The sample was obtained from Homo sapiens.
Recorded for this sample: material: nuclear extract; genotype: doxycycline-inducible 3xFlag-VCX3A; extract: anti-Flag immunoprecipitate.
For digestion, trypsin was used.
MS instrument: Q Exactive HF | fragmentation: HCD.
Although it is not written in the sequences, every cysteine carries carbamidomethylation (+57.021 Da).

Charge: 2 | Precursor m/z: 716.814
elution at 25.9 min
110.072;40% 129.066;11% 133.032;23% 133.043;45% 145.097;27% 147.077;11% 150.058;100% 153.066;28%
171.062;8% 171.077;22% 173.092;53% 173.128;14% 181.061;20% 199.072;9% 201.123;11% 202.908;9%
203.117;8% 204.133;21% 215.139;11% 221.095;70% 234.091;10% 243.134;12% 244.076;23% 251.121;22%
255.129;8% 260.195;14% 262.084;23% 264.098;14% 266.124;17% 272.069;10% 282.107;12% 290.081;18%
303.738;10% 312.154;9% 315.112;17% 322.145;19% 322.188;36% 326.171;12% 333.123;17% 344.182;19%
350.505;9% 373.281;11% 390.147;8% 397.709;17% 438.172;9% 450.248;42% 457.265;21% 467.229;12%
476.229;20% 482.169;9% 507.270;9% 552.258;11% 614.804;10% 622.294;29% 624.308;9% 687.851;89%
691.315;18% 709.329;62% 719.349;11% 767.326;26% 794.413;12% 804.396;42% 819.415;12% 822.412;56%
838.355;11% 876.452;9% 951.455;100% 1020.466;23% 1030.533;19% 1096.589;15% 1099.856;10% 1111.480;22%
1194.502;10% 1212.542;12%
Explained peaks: 150.058 = y1 | 221.095 = y2 | 322.145 = y3 | 482.169 = y4 | 322.188 = b3 | 450.248 = b4 | 507.270 = b5 | 622.294 = b6 | 709.329 = b7 | 822.412 = b8 | 951.455 = b9 | 476.229 = b9(2+) | 1111.480 = b10 | 1212.542 = b11 | 691.315 = b7-H2O | 804.396 = b8-H2O | 467.229 = b9-H2O(2+) | 1194.502 = b11-H2O | 794.413 = a8 | 145.097 = internal TA-CO | 173.092 = internal TA | 173.128 = internal SL-CO | 201.123 = internal SL | 215.139 = internal LE-CO | 234.091 = internal CT-CO | 243.134 = internal LE | 244.076 = internal CT-H2O | 262.084 = internal CT | 266.124 = internal HQ | 272.069 = internal EC-H2O | 290.081 = internal EC | 315.112 = internal CTA-H2O | 333.123 = internal CTA | 438.172 = internal HQGD | 110.072 = Imm-H | 133.043 = Imm-C(cam)
Sequence: ALHQGDSLECTAM
Assignment confidence: 0.99
Chemical formula: C57H93N17O22S2 | Monoisotopic mass: 1431.6122 Da | Cleavages seen: 10 of 12 | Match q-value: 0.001 | Stretches of unproven order: A1-H3